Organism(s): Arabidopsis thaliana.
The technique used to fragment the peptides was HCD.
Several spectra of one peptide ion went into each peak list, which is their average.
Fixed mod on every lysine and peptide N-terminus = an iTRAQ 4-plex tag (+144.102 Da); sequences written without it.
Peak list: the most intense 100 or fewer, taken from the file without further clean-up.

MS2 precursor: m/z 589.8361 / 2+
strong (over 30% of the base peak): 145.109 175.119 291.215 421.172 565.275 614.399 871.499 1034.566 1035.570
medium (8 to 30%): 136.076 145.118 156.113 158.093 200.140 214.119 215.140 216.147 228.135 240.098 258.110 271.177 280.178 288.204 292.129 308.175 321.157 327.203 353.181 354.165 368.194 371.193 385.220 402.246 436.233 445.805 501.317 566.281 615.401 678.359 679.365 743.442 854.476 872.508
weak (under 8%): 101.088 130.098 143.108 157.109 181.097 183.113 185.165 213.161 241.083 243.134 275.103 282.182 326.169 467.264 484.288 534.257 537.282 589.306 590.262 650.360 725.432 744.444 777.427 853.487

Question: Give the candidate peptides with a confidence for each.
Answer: YQEIVNIR
ID confidence: very strong, 99%

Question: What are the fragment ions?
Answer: 136.076 (imm(Y)) | 145.109 (whole tag) | 157.109 (y1-H2O) | 158.093 (y1-NH3) | 175.119 (y1) | 185.165 (int(IV-CO)) | 200.140 (int(NI-CO)) | 213.161 (int(IV)) | 214.119 (int(VN)) | 215.140 (int(EI-CO)) | 228.135 (int(NI)) | 240.098 (int(QE-H2O)) | 243.134 (int(EI)) | 258.110 (int(QE)) | 271.177 (y2-NH3) | 280.178 (a1) | 288.204 (y2) | 308.175 (b1) | 327.203 (int(IVN)) | 353.181 (int(QEI-H2O)) | 371.193 (int(QEI)) | 385.220 (y3-NH3) | 402.246 (y3) | 436.233 (b2) | 484.288 (y4-NH3) | 501.317 (y4) | 537.282 (a3) | 565.275 (b3) | 566.281 (b3 iso1) | 614.399 (y5) | 615.401 (y5 iso1) | 650.360 (a4) | 678.359 (b4) | 679.365 (b4 iso1) | 725.432 (y6-H2O) | 743.442 (y6) | 744.444 (y6 iso1) | 777.427 (b5) | 853.487 (y7-H2O) | 854.476 (y7-NH3) | 871.499 (y7) | 872.508 (y7 iso1)

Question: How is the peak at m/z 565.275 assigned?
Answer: The peak at m/z 565.275 is the ion b3, which here means the first 3 residues (YQE), charge 1+.

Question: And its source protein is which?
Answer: V-type proton ATPase subunit B2 (VHA-B2, Q9SZN1), residues 41 to 48; it is shared, with other genes numbering 2.

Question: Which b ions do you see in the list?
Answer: b1, b2, b3, b4 and b5.

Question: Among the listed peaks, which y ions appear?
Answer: y1, y2, y3, y4, y5, y6 and y7.